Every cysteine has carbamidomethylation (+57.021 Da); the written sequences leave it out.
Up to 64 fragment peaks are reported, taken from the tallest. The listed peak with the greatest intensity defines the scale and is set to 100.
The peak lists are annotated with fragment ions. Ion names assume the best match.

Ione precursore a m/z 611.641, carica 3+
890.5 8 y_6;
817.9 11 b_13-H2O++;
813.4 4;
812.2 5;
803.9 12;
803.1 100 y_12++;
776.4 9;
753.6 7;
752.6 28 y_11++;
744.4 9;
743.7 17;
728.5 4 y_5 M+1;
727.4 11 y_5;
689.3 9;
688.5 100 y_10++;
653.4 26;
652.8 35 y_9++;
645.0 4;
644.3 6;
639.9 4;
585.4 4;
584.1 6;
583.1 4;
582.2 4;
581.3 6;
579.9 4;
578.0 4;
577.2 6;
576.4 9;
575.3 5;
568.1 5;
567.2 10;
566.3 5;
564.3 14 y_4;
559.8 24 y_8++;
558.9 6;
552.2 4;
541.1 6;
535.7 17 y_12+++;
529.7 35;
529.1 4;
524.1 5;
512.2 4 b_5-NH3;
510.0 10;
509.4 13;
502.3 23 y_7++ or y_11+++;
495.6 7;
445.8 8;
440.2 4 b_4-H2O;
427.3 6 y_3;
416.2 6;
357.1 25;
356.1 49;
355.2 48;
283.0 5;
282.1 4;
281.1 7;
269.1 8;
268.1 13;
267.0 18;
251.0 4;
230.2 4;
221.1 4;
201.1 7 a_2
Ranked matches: {"DLTQAWDLYYHVFR(+6.02)": "99%"}
Elemental formula: C81[13C]6H119N21O23 | Calculated mass: 1831.8989 Da | Backbone bonds with an ion: 9 of 13 | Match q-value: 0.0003 | Neutral mass: 1831.901 Da | Residues whose order the peaks leave open: D1-L2, D7-L8, V12-R14

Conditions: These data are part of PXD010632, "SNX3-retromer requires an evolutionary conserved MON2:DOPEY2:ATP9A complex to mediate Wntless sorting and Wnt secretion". The sample was obtained from Homo sapiens. The sample: strain: RPE-1; material: cell lysate; extract: GFP nanotrap immunoprecipitation; silac channels: GFP (light), GFP-SNX3 (medium), GFP-SNX12 (heavy). Proteins were proteolysed with trypsin. Instrument used: LTQ Orbitrap Velos. Fragmentation used: CID. Fragments were measured at unit resolution, so match them within 0.5 m/z.